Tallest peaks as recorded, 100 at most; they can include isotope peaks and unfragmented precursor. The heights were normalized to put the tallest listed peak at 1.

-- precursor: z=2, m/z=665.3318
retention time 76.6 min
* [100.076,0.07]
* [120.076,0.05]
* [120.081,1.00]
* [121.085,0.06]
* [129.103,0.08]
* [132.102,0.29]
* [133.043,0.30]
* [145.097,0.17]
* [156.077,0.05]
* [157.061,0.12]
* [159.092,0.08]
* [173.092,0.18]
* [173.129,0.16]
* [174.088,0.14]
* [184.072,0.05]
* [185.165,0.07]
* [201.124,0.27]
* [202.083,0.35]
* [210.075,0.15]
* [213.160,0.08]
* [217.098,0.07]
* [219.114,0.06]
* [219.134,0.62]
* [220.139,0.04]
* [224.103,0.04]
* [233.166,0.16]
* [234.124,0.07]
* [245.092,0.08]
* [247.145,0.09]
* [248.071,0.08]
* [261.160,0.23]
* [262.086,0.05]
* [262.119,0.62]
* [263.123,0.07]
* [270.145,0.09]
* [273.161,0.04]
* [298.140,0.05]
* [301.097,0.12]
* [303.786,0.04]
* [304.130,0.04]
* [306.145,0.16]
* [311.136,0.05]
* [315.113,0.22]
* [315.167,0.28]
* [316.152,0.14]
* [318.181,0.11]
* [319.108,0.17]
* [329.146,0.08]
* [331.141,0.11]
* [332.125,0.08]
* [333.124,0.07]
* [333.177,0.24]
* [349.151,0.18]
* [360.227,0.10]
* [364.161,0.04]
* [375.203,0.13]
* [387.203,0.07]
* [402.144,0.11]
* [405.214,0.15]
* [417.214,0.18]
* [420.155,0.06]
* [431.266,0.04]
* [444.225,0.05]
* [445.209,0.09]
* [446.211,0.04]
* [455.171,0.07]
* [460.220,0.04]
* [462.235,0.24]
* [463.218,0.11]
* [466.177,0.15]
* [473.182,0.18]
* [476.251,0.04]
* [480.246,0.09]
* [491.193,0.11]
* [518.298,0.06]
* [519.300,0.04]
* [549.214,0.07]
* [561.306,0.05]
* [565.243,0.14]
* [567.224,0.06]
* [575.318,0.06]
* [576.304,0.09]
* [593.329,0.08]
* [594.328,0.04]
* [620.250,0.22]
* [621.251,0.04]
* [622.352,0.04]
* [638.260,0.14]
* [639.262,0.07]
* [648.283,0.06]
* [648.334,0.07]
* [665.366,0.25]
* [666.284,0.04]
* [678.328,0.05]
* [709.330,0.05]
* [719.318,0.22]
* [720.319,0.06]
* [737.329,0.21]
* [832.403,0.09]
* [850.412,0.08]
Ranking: {"ATC(cam)SAFVIFNSL": 0.99}
Mods: carbamidomethylation on C3 | Monoisotopic mass: 1328.6435 Da | Precursor mass error: +4.2 ppm | Bonds covered: 10 of 11 | Protein: CSC1-like protein ERD4 (LOC116293718, A0A6P8HWT3) | Location: 298-309 | Cleavage: one end was not made by the enzyme | Residues the ladder does not order: A1-T2
Matched peaks: immonium F 120.081, y2+ 219.134, int FN 262.119, int NS 202.083, immonium C(cam) 133.043, y1+ 132.102, y3-H2O+ 315.167, y2-H2O+ 201.124, y4-H2O+ 462.235, y3+ 333.177, int IF 261.160, b3-H2O+ 315.113, b6-H2O+ 620.250, b7-H2O+ 719.318, b7+ 737.329, b2+ 173.092, int FNS 349.151, b5-H2O+ 473.182, a2+ 145.097, int C(cam)SA 319.108, int SAF 306.145, int IF-CO 233.166, int C(cam)SAF 466.177, int SAFV 405.214, y3-NH3+ 316.152, b6+ 638.260, int NS-CO 174.088, int IFN 375.203, int C(cam)SA-H2O 301.097, y4-NH3+ 463.218, int FNS-H2O 331.141, b4-H2O+ 402.144, b5+ 491.193, int AFV 318.181, int FVI 360.227, b8-H2O+ 832.403, int FV 247.145, y5-NH3+ 576.304, y4+ 480.246, int C(cam)S 248.071, int VI 213.160, b8+ 850.412, y5+ 593.329, b3+ 333.124, int FN-CO 234.124, int FN iso1 263.123, int VI-CO 185.165, b6+ iso1 639.262, y5-H2O+ 575.318, b4+ 420.155, b7-H2O+ iso1 720.319, int AF 219.114, immonium F iso1 121.085, int TC(cam) 262.086, int NS-H2O 184.072, a7+ 709.330, y5+ iso1 594.328, int AFVI 431.266, b6-H2O+ iso1 621.251, y2+ iso1 220.139

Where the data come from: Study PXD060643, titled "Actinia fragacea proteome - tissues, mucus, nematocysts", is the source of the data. Origin (species): Actinia fragacea. Sample details: extract: SDT buffer protein extract, trypsin digest. Digestion protease: trypsin. Precursors were fragmented using HCD; instrument: Q Exactive HF.